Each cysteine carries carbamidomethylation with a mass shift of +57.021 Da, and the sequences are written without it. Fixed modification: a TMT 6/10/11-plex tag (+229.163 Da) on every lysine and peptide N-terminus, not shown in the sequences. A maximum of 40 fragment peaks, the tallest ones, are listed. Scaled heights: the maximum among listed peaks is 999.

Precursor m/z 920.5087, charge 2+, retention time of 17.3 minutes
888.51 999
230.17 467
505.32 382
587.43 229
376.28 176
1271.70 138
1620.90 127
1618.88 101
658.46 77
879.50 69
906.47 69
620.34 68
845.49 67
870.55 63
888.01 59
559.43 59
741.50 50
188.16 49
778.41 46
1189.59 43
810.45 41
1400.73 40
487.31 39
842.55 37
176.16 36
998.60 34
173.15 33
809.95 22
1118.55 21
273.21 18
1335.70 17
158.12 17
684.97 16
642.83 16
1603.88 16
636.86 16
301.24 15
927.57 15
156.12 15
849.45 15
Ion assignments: y1 +K 376.28, y2 +E 505.32, y3 +D 620.34, y5 +GT 778.41, y6 +A 849.45, y7 +G 906.47, b1 +K 587.43, b2 +A 658.46, b9 1335.70, y2-H2O 487.31, y9-CH4SO 1118.55, y10-CH4SO 1189.59, b3-CH4SO 741.50, b5-CH4SO 927.57, b6-CH4SO 998.60, b9-CH4SO 1271.70, a1 559.43, parent-CH4SO^2 888.51, cleaved tag 230.17
Peptide candidates: {"KAM(+15.99)EGAGTDEK": "99%"}
Chemical formula: C69[13C]12H137N16[15N]3O26S | Precursor error: +0.7 ppm | Explained intensity: 77% | Bonds covered: 8 of 10 | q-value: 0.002 | Measured neutral mass: 1839.003 Da

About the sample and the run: The analysed material came from Mus musculus. Recorded for this sample: strain: C57BL/6 background; material: tibialis anterior muscle; health: mixed: healthy and Duchenne muscular dystrophy models; multiplexed genotypes: wild type, mdx, mdx52 (3 mice each); fraction: IEF fraction 67. Digest: trypsin. Instrument: Q Exactive (fragmentation by HCD).